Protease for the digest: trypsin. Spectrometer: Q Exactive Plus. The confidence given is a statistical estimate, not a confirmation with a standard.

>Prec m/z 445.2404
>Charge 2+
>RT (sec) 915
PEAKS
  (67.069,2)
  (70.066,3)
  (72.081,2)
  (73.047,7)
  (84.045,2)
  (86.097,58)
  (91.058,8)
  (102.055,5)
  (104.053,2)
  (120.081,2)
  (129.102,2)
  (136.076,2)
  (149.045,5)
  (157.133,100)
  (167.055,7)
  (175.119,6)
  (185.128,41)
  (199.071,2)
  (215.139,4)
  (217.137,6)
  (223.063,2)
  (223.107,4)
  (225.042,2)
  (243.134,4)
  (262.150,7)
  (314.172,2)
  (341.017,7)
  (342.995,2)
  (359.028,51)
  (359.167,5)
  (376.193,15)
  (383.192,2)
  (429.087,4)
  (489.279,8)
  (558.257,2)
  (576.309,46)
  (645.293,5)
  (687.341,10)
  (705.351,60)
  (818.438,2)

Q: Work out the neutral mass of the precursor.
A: Multiplying (m/z − 1.00728) by 2 gives a neutral mass of 888.466 Da.

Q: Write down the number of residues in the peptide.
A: The peptide is 8 residues long.

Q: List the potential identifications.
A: ALESINSR
Conf.: almost certain, 99%
Close rivals: -

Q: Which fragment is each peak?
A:
| m/z | ion |
|---|---|
| 84.045 | imm E-18 |
| 86.097 | imm L/I |
| 102.055 | imm E |
| 157.133 | a2 |
| 175.119 | y1 |
| 185.128 | b2 |
| 215.139 | internal LE-28 |
| 243.134 | internal LE |
| 262.150 | y2 |
| 314.172 | b3 |
| 359.167 | y3-17 |
| 376.193 | y3 |
| 383.192 | b4-18 |
| 489.279 | y4 |
| 576.309 | y5 |
| 687.341 | y6-18 |
| 705.351 | y6 |
| 818.438 | y7 |

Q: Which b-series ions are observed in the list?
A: b2 and b3.

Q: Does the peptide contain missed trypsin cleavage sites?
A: None present.

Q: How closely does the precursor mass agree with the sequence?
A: The calculated m/z equals 445.2405; accordingly, the error equals -0.3 ppm.

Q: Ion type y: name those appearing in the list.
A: y1, y2, y3, y4, y5, y6 and y7.